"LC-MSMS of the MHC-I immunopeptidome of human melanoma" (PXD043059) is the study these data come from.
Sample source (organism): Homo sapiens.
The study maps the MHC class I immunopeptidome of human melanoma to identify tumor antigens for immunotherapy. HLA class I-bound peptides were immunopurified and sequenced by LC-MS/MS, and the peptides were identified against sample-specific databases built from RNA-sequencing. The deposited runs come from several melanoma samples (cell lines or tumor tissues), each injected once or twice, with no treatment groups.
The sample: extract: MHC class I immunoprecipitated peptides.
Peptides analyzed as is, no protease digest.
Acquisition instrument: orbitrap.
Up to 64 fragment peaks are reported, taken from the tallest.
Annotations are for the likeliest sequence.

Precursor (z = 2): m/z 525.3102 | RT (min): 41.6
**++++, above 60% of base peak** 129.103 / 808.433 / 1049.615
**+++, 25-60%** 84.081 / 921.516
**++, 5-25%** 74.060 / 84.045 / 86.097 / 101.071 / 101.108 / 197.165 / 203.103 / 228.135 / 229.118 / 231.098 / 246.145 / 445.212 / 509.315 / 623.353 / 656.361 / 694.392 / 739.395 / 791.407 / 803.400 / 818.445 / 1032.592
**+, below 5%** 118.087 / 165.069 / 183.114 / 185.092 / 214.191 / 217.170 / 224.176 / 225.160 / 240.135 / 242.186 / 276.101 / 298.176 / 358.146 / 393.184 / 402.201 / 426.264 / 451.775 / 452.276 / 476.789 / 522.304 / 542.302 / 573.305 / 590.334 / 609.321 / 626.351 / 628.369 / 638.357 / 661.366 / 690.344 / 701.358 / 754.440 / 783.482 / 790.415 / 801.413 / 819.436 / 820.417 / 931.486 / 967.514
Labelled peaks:
* 808.433 = y7
* 1049.615 = precursor
* 84.081 = immonium K-NH3
* 921.516 = y8
* 694.392 = y6
* 623.353 = y5
* 86.097 = immonium L/I
* 101.108 = a1
* 74.060 = immonium T
* 791.407 = y7-NH3
* 522.304 = y4
* 242.186 = b2
* 224.176 = b2-H2O
* 214.191 = a2
* 783.482 = b7
* 225.160 = b2-NH3
* 790.415 = y7-H2O
Possible sequences: {"KINATVRTF": "99%"}
Mods: none
Monoisotopic mass: 1048.6029 Da
Mass error: +2.8 ppm
Share of listed intensity explained: 51%
Backbone bonds with an ion: 6 of 8
Protein match: Roquin-2 (RC3H2, Q9HBD1)
Residues: 449-457
Probably co-isolated: TEKPSLM(ox)QV, charge 2, m/z 524.77; its peaks: y1 118.087, b2 231.098, y2 246.145, y3 393.184, b6 656.361, b7 803.400, y7 818.445